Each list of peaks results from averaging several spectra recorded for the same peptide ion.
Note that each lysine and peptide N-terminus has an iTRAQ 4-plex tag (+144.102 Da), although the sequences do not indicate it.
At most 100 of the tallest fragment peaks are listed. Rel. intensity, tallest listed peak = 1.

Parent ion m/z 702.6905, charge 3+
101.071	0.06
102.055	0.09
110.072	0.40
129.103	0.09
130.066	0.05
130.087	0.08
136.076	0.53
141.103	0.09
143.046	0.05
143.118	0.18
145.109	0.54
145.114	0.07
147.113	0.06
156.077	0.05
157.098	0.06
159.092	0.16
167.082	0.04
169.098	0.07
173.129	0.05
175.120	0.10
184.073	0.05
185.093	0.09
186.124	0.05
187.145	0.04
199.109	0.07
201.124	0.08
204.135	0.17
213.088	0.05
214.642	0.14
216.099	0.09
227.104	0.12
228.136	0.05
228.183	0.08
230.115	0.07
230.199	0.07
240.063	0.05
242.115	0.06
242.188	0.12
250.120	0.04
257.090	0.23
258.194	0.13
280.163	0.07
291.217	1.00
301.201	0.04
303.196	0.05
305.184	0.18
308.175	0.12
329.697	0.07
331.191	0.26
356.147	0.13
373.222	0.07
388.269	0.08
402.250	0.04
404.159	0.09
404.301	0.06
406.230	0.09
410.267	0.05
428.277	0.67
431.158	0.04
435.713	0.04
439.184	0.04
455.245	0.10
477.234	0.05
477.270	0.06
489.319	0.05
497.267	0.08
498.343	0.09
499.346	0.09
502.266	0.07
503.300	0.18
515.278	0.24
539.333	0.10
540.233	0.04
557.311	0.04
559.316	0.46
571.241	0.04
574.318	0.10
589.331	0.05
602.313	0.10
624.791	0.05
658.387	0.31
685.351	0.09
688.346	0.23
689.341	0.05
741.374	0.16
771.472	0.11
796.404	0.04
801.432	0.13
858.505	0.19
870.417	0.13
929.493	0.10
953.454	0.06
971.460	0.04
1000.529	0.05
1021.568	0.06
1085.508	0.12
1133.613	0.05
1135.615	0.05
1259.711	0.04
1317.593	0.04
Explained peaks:
m/z 291.217: y1
m/z 428.277: y2
m/z 214.642: y2^2
m/z 559.316: y3
m/z 280.163: y3^2
m/z 658.387: y4
m/z 329.697: y4^2
m/z 771.472: y5
m/z 858.505: y6
m/z 1021.568: y7
m/z 1135.615: y8
m/z 796.404: y12^2
m/z 331.191: b1
m/z 515.278: b3
m/z 741.374: b5
m/z 870.417: b6
m/z 971.460: b7
m/z 1085.508: b8
m/z 410.267: y2-H2O
m/z 497.267: b3-H2O
m/z 953.454: b7-H2O
m/z 1317.593: b10-H2O
m/z 303.196: a1
m/z 157.098: PS-CO internal
m/z 167.082: PS-H2O internal
m/z 173.129: SI-CO internal
m/z 185.093: PS internal
m/z 199.109: PE-CO internal
m/z 201.124: SI internal
m/z 216.099: TN internal
m/z 227.104: PE internal
m/z 356.147: PEE internal
m/z 540.233: PSPEE internal
m/z 571.241: PEETN internal
m/z 102.055: immonium E
m/z 110.072: immonium H
m/z 136.076: immonium Y
m/z 159.092: immonium W
m/z 145.109: whole tag
Suggested sequence: WPSPEETNYSIVMHK (0.99)
Modifications: only the fixed ones
Monoisotopic mass: 2105.0495 Da
Cleavages seen: 12 of 14
Order taken from the database: P2-S3, P4-E5

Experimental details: The sample was prepared from Plasmodium falciparum. Fragmentation technique: HCD.